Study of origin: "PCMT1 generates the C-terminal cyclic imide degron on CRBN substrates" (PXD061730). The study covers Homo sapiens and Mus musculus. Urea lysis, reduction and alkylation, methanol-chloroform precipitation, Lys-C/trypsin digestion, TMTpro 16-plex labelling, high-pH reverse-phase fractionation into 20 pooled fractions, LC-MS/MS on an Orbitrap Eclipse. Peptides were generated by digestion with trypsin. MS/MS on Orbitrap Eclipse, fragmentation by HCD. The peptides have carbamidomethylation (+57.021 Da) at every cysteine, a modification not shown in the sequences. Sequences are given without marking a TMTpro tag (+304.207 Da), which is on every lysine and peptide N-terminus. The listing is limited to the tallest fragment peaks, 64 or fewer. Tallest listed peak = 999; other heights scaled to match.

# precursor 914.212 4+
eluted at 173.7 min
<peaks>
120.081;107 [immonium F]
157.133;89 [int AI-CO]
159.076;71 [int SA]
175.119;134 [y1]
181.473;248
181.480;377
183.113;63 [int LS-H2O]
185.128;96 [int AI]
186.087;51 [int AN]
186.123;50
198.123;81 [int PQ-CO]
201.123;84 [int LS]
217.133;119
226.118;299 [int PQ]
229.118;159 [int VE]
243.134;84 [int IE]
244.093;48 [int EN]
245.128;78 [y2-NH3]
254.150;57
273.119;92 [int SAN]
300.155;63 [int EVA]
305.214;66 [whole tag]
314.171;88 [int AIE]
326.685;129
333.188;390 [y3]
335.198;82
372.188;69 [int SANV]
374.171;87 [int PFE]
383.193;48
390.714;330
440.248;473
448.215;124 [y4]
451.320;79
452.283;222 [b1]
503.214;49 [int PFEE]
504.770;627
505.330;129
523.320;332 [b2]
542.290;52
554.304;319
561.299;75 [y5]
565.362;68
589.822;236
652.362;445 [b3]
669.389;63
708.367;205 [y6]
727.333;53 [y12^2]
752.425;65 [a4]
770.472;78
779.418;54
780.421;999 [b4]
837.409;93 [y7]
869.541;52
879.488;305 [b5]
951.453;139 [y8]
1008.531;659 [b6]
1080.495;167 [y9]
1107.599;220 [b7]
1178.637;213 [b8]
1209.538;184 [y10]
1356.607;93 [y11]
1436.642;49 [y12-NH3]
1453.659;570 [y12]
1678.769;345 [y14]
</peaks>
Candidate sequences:
- FAEQVEVAIEALSANVPQPFEENEFIDASR (prob. 99%)
Modified residues: only the fixed ones
Molecular formula: C157[13C]7H250N38[15N]2O54
Calculated monoisotopic mass: 3652.8222 Da
Explained intensity: 68%
Backbone bonds with an ion: 20 of 29
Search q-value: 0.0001
Neutral mass: 3652.819 Da
Order not fixed by the main ion series: I9-V16, P17-Q18, A28-S29